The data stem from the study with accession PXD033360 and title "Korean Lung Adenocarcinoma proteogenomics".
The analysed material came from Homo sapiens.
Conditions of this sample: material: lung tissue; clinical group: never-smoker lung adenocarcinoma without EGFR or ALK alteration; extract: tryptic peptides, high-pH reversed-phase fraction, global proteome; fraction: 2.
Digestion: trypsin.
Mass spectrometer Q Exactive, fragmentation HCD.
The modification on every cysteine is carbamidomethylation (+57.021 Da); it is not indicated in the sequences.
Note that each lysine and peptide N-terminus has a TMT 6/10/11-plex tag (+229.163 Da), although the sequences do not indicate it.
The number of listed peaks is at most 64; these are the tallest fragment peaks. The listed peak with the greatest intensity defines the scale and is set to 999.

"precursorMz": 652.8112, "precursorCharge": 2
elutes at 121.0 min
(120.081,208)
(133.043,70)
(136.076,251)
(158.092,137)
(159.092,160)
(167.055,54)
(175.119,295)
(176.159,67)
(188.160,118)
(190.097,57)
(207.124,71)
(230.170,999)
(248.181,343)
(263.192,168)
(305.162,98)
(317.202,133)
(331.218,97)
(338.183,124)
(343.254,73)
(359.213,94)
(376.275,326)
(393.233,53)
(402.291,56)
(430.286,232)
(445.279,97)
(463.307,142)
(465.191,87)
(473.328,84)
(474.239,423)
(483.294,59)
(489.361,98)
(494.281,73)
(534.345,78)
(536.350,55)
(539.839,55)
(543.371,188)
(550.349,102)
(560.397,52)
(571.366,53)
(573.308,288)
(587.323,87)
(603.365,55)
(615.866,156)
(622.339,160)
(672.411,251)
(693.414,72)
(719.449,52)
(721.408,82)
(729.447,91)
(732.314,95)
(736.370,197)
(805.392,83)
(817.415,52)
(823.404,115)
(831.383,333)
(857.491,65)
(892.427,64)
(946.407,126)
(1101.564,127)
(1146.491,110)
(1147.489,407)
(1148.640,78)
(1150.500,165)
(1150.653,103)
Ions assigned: 175.12: y_1, 732.31: y_5, 831.38: y_6, 946.41: y_7, 359.21: b_1, 474.24: b_2, 573.31: b_3, 736.37: b_4, 823.40: b_5, 158.09: y_1-NH3, 305.16: y_2-NH3, 465.19: y_3-NH3, 805.39: b_5-H2O, 331.22: a_1, 120.08: imm. F, 133.04: imm. C(cam), 136.08: imm. Y, 230.17: intact tag
Leading candidate: EDVYSCFR (0.99)
Molecular formula: C54[13C]4H86N13[15N]O18S
Theoretical neutral mass: 1303.6070 Da
Matched intensity: 43%
From protein: Dihydroxyacetone phosphate acyltransferase (GNPAT, O15228)
Protein's organism: Homo sapiens